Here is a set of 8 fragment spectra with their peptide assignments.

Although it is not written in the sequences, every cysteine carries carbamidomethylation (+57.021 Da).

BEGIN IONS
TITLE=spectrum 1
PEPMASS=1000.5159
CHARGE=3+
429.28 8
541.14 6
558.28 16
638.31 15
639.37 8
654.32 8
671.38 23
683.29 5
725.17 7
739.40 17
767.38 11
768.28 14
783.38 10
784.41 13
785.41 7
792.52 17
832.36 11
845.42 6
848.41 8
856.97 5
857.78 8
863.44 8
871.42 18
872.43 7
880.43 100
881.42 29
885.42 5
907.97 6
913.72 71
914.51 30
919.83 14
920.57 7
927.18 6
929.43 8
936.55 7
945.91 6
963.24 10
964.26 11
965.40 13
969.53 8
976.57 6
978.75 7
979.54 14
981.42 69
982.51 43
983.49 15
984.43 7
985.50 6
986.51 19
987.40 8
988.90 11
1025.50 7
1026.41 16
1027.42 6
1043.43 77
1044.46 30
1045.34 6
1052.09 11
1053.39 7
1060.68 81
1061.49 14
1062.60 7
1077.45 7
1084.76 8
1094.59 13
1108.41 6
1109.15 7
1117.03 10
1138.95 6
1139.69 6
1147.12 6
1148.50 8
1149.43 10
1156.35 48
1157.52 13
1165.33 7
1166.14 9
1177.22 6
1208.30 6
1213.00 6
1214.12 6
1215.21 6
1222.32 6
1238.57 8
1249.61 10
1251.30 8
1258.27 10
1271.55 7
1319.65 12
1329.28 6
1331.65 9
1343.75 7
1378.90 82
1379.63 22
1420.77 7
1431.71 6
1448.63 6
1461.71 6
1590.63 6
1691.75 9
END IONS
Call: LEPGQEIITPEQIMTYLGDSILENAPK
Match confidence: confident
Fragment annotation:
| m/z | ion |
|---|---|
| 880.43 | b8 |
| 1060.68 | y19(2+) |
| 1043.43 | y10 |
| 913.72 | b16-H2O(2+) |
| 981.42 | b9 |
| 1156.35 | b21-H2O(2+) or y11 |
| 982.51 | b9 M+1 |
| 1044.46 | y10 M+1 |
| 881.42 | b8 M+1 |
| 671.38 | y6 |
| 1379.63 | y25(2+) |
| 986.51 | y9 |
| 871.42 | y8 |
| 558.28 | y5 |
| 1026.41 | y10-NH3 |
| 784.41 | y7 |
| 1319.65 | y12 |
| 1117.03 | y20(2+) |
| 429.28 | y4 |
| 969.53 | y9-NH3 |
| 654.32 | b6 or y6-NH3 |
| 863.44 | b8-NH3 |
| 987.40 | y9 M+1 |
| 872.43 | y8 M+1 |
| 1025.50 | y10-H2O |
| 1420.77 | y13 |
| 785.41 | y7 M+1 |
| 1448.63 | b13 |
| 1431.71 | b13-NH3 |
| 1027.42 | y10-NH3 M+1 |

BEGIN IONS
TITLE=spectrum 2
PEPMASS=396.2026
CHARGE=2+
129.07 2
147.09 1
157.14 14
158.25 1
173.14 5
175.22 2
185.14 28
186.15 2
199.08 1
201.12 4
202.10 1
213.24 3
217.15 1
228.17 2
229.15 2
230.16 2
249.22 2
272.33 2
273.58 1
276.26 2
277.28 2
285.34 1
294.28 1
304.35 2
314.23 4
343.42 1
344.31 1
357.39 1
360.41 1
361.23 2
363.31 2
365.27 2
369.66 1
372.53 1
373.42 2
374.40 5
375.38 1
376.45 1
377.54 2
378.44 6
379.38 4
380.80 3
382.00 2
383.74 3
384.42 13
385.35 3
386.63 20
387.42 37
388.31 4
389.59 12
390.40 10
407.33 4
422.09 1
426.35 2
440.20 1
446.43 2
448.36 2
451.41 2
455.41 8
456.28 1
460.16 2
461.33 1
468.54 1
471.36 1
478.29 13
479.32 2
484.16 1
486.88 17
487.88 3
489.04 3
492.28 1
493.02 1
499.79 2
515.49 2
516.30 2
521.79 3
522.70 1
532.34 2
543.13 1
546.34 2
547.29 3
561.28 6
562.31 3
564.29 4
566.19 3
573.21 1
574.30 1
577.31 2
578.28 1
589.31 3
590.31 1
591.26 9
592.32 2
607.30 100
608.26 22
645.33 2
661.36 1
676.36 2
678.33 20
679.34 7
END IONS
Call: LAEAMEK
Match confidence: confident
Fragment annotation:
| m/z | ion |
|---|---|
| 607.30 | y5 |
| 387.42 | p-H2O(2+) |
| 185.14 | b2 |
| 608.26 | y5 M+1 |
| 678.33 | y6 |
| 157.14 | a2 |
| 478.29 | y4 |
| 679.34 | y6 M+1 |
| 314.23 | b3 |
| 407.33 | y3 |
| 589.31 | y5-H2O |
| 276.26 | y2 |
| 479.32 | y4 M+1 |
| 645.33 | b6 |

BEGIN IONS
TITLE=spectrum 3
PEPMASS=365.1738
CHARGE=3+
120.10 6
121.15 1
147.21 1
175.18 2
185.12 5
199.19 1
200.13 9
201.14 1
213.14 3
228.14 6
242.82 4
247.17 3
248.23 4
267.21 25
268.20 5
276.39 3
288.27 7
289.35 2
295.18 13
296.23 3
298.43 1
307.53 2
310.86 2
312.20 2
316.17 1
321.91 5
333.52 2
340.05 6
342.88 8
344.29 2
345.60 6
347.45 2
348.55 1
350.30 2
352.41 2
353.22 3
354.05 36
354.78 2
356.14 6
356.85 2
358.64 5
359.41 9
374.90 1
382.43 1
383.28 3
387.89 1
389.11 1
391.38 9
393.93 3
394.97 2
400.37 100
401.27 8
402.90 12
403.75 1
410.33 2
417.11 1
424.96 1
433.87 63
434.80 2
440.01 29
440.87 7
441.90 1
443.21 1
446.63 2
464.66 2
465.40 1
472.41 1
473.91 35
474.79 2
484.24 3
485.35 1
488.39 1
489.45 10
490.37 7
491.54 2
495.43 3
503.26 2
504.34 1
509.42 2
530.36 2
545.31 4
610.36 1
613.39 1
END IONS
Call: FFDAETAHR
Match confidence: confident
Fragment annotation:
| m/z | ion |
|---|---|
| 400.37 | y7(2+) |
| 473.91 | y8(2+) |
| 267.21 | a2 or y7(3+) |
| 295.18 | b2 |
| 359.41 | p-H2O(3+) |
| 391.38 | y7-H2O(2+) or b7(2+) |
| 242.82 | y4(2+) |
| 484.24 | y4 |
| 383.28 | y3 |
| 485.35 | y4 M+1 |

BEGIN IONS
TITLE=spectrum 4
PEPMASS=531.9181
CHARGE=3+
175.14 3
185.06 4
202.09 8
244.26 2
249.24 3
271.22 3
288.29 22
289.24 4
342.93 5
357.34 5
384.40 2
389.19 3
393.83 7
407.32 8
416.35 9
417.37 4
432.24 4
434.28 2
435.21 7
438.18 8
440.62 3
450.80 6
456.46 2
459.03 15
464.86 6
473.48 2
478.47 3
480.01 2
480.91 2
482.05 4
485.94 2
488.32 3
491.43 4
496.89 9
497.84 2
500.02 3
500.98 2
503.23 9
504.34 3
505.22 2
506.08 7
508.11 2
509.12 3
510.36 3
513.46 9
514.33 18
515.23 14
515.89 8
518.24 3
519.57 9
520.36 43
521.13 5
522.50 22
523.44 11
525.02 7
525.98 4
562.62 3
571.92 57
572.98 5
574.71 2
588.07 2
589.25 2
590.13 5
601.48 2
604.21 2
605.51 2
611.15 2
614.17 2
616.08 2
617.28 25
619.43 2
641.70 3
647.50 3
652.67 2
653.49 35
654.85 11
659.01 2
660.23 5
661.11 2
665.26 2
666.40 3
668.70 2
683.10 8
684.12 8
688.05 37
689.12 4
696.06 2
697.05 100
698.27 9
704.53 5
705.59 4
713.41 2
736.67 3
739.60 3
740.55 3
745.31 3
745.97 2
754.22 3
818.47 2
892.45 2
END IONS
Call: SNSYLETDIDTAHK
Match confidence: confident
Fragment annotation:
| m/z | ion |
|---|---|
| 697.05 | y12(2+) |
| 571.92 | y10(2+) |
| 688.05 | y12-H2O(2+) |
| 653.49 | y11(2+) |
| 503.23 | y13(3+) or b9-H2O(2+) |
| 438.18 | y4-H2O |
| 202.09 | b2 |

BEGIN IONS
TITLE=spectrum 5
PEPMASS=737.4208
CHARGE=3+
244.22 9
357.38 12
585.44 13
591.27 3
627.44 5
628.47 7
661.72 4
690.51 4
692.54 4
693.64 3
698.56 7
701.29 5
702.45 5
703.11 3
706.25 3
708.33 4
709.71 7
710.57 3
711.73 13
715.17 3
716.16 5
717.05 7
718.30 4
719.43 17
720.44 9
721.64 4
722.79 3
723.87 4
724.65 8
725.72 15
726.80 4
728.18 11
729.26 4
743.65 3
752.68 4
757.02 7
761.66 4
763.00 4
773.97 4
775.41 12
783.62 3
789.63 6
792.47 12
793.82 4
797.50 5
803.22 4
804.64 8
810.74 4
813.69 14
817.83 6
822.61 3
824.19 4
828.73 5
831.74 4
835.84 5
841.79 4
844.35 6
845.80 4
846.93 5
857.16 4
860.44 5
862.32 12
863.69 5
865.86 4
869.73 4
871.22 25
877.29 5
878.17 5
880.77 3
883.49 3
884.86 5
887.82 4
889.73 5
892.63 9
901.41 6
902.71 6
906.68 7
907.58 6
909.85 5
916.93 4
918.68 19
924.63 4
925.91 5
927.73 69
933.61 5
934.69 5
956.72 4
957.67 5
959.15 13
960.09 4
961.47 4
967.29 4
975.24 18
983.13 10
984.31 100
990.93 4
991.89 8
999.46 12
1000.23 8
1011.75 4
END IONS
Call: VLTIGANLGTALECVLDIIPK
Match confidence: fairly confident
Fragment annotation:
| m/z | ion |
|---|---|
| 984.31 | b19(2+) |
| 927.73 | b18(2+) |
| 871.22 | b17(2+) |
| 918.68 | b18-H2O(2+) |
| 975.24 | b19-H2O(2+) |
| 813.69 | b16(2+) |
| 585.44 | y5 |
| 357.38 | y3 |
| 999.46 | y19(2+) |
| 862.32 | b17-H2O(2+) |
| 892.63 | y17(2+) |
| 244.22 | y2 |
| 957.67 | y8 |
| 797.50 | y7 |
| 1011.75 | b11 |

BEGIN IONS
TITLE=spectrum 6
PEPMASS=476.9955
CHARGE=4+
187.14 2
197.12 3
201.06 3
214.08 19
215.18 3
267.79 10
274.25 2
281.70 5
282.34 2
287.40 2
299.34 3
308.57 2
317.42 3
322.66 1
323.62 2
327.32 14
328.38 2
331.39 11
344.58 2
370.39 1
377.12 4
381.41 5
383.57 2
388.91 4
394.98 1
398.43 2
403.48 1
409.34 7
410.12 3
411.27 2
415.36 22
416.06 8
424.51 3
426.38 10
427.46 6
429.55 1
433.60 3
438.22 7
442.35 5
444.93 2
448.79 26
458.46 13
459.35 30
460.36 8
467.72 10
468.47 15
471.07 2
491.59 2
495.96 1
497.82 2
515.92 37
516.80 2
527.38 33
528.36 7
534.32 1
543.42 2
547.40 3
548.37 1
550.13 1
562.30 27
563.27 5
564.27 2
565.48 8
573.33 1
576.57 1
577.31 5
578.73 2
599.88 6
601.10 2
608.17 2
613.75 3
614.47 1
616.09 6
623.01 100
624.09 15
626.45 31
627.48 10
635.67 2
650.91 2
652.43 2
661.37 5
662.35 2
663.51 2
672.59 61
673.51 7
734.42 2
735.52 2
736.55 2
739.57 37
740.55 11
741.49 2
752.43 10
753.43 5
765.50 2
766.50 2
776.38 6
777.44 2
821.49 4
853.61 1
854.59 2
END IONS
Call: KGNDFVDVDLKTPEAEK
Match confidence: confident
Fragment annotation:
| m/z | ion |
|---|---|
| 623.01 | y11(2+) |
| 672.59 | y12(2+) |
| 515.92 | y9(2+) |
| 459.35 | y4-NH3 |
| 562.30 | b5 |
| 448.79 | y12(3+) |
| 415.36 | b4 |
| 458.46 | y8(2+) |
| 331.39 | b6(2+) |
| 460.36 | y4-NH3 M+1 |
| 565.48 | y10(2+) |
| 776.38 | b7 |
| 563.27 | b5 M+1 |
| 661.37 | b6 |
| 662.35 | b6 M+1 |
| 777.44 | b7 M+1 |

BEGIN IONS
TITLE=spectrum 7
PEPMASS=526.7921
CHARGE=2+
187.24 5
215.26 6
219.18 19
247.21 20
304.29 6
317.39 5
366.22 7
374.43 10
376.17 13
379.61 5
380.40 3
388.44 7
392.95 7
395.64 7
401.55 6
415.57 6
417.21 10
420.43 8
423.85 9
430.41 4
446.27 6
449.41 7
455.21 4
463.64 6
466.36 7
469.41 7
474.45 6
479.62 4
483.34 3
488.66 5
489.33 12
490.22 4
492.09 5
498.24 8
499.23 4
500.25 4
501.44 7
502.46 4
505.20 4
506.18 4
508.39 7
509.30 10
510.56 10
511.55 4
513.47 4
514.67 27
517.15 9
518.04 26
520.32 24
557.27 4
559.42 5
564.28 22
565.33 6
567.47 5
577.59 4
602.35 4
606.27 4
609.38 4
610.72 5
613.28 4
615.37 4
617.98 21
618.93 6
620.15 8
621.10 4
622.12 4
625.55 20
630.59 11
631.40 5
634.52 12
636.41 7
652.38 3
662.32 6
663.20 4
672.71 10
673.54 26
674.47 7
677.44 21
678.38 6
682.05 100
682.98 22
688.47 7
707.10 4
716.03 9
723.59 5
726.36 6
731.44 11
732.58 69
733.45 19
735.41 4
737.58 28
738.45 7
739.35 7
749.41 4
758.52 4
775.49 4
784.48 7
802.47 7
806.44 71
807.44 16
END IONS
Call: FVELFLER
Match confidence: confident
Fragment annotation:
| m/z | ion |
|---|---|
| 806.44 | y6 |
| 518.04 | p-H2O(2+) |
| 564.28 | y4 |
| 677.44 | y5 |
| 247.21 | b2 |
| 219.18 | a2 |
| 807.44 | y6 M+1 |
| 376.17 | b3 |
| 489.33 | b4 |
| 731.44 | b6-H2O |
| 417.21 | y3 |
| 636.41 | b5 |
| 565.33 | y4 M+1 |
| 678.38 | y5 M+1 |
| 749.41 | b6 |
| 490.22 | b4 M+1 |

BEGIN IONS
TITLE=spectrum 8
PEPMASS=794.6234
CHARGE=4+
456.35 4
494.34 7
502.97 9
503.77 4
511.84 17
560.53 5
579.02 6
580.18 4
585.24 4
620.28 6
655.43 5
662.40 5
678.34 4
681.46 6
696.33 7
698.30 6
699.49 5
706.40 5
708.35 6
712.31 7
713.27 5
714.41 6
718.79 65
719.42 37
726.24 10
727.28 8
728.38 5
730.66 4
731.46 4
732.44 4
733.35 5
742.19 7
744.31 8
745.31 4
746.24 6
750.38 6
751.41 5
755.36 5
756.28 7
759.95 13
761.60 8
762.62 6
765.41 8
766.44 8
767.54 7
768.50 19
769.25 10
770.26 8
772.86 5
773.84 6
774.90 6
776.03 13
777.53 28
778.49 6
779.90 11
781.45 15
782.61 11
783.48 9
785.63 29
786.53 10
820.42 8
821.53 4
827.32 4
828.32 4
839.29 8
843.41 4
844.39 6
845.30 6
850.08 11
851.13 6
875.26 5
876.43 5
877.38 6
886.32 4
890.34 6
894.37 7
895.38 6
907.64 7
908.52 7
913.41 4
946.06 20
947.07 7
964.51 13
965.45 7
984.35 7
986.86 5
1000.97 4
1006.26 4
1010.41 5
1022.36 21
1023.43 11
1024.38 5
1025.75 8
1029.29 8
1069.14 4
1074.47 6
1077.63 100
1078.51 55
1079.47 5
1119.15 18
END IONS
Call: KPDPPTEEQPENDYAEVERENIYEGVK
Match confidence: confident
Fragment annotation:
| m/z | ion |
|---|---|
| 1077.63 | y18(2+) |
| 718.79 | y18(3+) |
| 785.63 | b20(3+) |
| 1022.36 | b9 |
| 946.06 | y24(3+) |
| 768.50 | y13(2+) |
| 511.84 | b9(2+) |
| 964.51 | y16(2+) |
| 1023.43 | b9 M+1 |
| 850.08 | y14(2+) |
| 765.41 | b7 |
| 761.60 | y19(3+) |
| 894.37 | b8 |
| 708.35 | y6 |

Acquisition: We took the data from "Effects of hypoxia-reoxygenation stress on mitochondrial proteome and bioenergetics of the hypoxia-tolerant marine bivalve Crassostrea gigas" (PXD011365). Sample from Magallana gigas. Proteolysis: trypsin. MS2 resolution: low (0.5 m/z tolerance).